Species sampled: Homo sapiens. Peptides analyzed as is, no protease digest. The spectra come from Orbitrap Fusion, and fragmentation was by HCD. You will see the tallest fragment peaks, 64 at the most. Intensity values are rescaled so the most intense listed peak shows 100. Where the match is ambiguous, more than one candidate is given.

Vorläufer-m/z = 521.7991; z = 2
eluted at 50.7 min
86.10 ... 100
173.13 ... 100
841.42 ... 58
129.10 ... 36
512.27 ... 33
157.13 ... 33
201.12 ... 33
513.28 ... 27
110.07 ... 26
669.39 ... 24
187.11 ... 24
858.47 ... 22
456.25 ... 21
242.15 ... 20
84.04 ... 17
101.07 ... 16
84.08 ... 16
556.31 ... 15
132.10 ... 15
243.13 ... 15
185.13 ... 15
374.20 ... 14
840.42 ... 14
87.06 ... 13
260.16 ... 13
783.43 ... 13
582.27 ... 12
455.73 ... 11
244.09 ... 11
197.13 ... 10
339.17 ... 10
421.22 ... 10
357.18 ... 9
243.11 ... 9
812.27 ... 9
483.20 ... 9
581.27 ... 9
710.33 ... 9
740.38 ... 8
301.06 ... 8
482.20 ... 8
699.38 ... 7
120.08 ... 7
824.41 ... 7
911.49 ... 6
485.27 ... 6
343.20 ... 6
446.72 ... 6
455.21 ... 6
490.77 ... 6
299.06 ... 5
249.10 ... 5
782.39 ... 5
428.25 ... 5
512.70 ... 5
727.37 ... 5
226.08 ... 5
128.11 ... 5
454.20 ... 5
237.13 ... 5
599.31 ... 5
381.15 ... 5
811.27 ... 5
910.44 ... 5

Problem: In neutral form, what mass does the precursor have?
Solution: With 1.00728 as the proton mass, (m/z − 1.00728) × 2 = 1041.584 Da.

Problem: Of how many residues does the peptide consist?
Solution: Peptide length = 9 residues.

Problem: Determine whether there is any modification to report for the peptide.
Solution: Modifications to report: none.

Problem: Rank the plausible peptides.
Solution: ALKDQINQL - almost certain, 99%

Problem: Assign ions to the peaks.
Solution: y1 132.10 | y2 260.16 | y3 374.20 | y7 858.47 | b2 185.13 | b4 428.25 | b5 556.31 | b6 669.39 | b7 783.43 | b8 911.49 | b8(2+) 456.25 | y2-18 242.15 | y2-17 243.13 | y3-17 357.18 | a2 157.13 | precursor-17(2+) 513.28 | internal NQ 243.11 | internal DQ 244.09 | internal LKDQ 485.27 | immonium Q-17 84.04 | immonium K-17 84.08 | immonium L/I 86.10 | immonium N 87.06 | immonium Q 101.07

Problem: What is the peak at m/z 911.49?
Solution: m/z 911.49 is labelled b8, which refers to the first 8 residues (ALKDQINQ), charge 1+.

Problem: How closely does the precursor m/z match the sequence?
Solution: The calculated m/z comes out at 521.7982, for an error of +1.7 ppm.

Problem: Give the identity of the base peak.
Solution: That's immonium L/I at m/z 86.10, in other words the immonium ion of leucine or isoleucine.